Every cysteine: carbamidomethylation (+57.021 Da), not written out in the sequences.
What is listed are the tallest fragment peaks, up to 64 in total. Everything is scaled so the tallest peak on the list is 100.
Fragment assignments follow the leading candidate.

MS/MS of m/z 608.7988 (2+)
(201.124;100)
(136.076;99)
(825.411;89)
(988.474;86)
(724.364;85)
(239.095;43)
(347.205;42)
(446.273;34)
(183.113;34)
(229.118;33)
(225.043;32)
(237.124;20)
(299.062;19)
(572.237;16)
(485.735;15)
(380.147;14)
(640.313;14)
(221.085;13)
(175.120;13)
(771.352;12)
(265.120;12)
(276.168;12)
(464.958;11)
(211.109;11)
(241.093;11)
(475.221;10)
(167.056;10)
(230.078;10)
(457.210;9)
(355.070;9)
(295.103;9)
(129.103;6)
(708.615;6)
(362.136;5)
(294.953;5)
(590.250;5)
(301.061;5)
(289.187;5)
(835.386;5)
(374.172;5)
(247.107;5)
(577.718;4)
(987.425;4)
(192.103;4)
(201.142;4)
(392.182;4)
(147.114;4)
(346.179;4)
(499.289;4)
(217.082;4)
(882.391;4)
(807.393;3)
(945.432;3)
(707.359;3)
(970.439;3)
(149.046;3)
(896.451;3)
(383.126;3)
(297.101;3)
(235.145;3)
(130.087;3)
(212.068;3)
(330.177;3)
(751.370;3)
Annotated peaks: 201.12 a2 | 136.08 imm(Y) | 825.41 y7 | 988.47 y8 | 724.36 y6 | 347.21 y3 | 446.27 y4 | 229.12 b2 | 237.12 int(YT-28) | 485.74 y8-18(2+) | 380.15 int(YTD) | 175.12 y1 | 265.12 int(YT) | 276.17 y2 | 211.11 b2-18 | 475.22 b4-18 | 362.14 int(YTD-18) | 590.25 b5-18 | 374.17 b3-18 | 247.11 int(YT-18) | 392.18 b3 | 217.08 int(TD) | 330.18 y3-17
Top candidate: EVYTDYVATR, 99%
Modifications: none | Elemental formula: C54H81N13O19 | Theoretical neutral mass: 1215.5772 Da | Matched intensity: 67% | Residues whose order the peaks leave open: E1-V2, D5-Y6

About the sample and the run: Source species: Homo sapiens. The technique used to fragment the peptides was HCD.